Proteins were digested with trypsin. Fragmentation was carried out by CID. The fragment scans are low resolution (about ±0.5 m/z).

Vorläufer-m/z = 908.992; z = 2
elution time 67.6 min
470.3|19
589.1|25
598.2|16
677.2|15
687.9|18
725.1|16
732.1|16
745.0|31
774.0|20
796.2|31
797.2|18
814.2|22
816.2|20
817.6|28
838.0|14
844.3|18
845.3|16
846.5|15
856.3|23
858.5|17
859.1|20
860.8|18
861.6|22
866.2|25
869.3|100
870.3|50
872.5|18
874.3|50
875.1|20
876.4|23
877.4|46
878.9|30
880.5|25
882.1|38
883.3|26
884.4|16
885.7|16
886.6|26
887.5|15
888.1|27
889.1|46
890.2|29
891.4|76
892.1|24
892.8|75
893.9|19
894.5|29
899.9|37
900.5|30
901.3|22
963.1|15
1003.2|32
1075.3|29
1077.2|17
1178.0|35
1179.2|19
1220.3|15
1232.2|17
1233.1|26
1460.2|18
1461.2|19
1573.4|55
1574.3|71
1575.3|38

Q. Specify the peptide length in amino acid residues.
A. Peptide length = 17 residues.

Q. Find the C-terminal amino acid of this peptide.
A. Lysine (K).

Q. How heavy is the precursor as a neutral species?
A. 1815.969 Da, found by subtracting 1.00728 from the m/z and multiplying the difference by 2.

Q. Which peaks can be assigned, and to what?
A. 470.3 is y4, 598.2 is y5 +Q, 745.0 is y6 +F, 874.3 is y7 +E, 1003.2 is y8 +E, 1232.2 is y11 +GTA, 880.5 is y16(2+), 814.2 is b9, 1573.4 is b15, 856.3 is y7-H2O, 796.2 is b9-H2O, 725.1 is b8-H2O or y13(2+), 899.9 is precursor-H2O(2+), 797.2 is b9-H2O M+1, 875.1 is y7 M+1

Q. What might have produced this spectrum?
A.
#1 GVLVESGTAEEFQLLPK: 0.99